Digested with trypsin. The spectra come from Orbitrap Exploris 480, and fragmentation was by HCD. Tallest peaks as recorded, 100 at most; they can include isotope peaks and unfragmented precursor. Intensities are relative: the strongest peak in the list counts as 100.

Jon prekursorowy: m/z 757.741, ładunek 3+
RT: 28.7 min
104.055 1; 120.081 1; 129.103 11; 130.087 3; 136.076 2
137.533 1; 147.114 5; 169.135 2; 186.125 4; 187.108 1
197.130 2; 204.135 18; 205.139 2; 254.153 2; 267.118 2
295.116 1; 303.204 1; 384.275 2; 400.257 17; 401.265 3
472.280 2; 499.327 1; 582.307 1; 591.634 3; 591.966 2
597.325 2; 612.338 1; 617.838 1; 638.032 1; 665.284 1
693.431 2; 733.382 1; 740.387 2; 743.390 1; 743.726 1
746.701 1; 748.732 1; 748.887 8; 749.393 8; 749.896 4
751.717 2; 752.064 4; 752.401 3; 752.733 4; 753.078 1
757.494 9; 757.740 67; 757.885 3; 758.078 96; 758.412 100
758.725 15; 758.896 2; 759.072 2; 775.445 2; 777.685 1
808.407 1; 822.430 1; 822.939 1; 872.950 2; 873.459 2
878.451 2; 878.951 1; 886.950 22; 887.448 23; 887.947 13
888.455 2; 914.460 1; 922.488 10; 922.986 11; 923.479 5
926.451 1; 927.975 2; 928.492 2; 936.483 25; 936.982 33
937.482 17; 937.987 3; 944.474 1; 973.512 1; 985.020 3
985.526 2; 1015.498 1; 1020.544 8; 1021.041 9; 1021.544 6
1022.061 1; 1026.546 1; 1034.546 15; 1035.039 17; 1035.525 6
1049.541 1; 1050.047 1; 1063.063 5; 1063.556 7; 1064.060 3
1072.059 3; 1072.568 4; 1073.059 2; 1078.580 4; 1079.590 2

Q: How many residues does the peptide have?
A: 19 residues.

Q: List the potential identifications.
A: KVRPYGVYDRFDFEVPVGK
Certainty: 99%
Other contenders: none found

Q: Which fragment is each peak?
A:
120.081	imm F
129.103	y1-H2O+
130.087	y1-NH3+
136.076	imm Y
147.114	y1+
169.135	int(VP-CO)
186.125	y2-H2O+
187.108	y2-NH3+
197.130	int(VP)
204.135	y2+
205.139	y2+ isotope
254.153	int(PVG)
303.204	y3+
384.275	b3+
400.257	y4+
401.265	y4+ isotope
499.327	y5+
597.325	y10++
617.838	b10++
740.387	b12-NH3++
748.887	b12++
749.393	b12++ isotope
749.896	b12++ 2nd isotope
752.064	precursor-NH3+++
752.401	precursor-NH3+++ isotope
752.733	precursor-NH3+++ 2nd isotope
757.740	precursor+++
758.078	precursor+++ isotope
758.412	precursor+++ 2nd isotope
775.445	y7+
822.430	b13++
886.950	b14++
887.448	b14++ isotope
887.947	b14++ 2nd isotope
888.455	b14++ 3rd isotope
927.975	b15-NH3++
936.483	b15++
936.982	b15++ isotope
937.482	b15++ 2nd isotope
937.987	b15++ 3rd isotope
944.474	y16++
985.020	b16++
985.526	b16++ isotope
1034.546	b17++
1035.039	b17++ isotope
1063.063	b18++
1063.556	b18++ isotope
1064.060	b18++ 2nd isotope
1072.059	y18++
1072.568	y18++ isotope
1078.580	b9+
1079.590	b9+ isotope

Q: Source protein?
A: NADH-quinone oxidoreductase subunit D (nuoD, A0A1M6KVT4, Desulfofundulus thermosubterraneus), residues 230 to 248.